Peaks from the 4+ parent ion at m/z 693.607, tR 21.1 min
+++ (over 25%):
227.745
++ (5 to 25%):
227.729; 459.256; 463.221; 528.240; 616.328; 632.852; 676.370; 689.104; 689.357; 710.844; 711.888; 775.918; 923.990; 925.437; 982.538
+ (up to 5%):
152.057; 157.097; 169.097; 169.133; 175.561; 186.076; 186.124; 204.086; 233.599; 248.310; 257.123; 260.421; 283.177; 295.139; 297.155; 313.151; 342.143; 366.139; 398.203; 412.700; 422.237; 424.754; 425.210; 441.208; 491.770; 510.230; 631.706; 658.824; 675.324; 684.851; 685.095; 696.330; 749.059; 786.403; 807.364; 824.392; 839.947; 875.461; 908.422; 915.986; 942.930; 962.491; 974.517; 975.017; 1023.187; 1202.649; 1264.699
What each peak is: {"459.256": "y5", "786.403": "y8", "982.538": "y10", "491.770": "y10++", "1264.699": "y13", "632.852": "y13++", "422.237": "y13+++", "676.370": "y14++", "711.888": "y15++", "775.918": "y16++", "839.947": "y17++", "875.461": "y18++", "923.990": "y19++", "616.328": "y19+++", "974.517": "y20++", "313.151": "b3", "441.208": "b4", "528.240": "b5", "696.330": "b7", "824.392": "b8", "925.437": "b9", "295.139": "b3-H2O", "510.230": "b5-H2O", "807.364": "b8-NH3", "157.097": "a2", "689.104": "parent-H2O++++", "169.097": "internal PA", "186.124": "internal GK", "257.123": "internal QQ", "283.177": "internal PGK", "297.155": "internal PAQ", "398.203": "internal PAQT", "689.357": "parent-H2O++++ isotope", "975.017": "y20++ isotope"}
Proposed peptides: {"PSQQSPAQTPAQQASPGKPVAQQPGSAK": 0.99}
Modified residues: none; Chemical formula: C117H191N37O41; Monoisotopic mass: 2770.3998 Da; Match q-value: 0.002; Order not shown by the fragments: P1-Q3, P6-A7, P16-K18, P19-V20, A21-Q23, P24-K28

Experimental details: Protein cleavage by trypsin. Fragment ions were generated by HCD.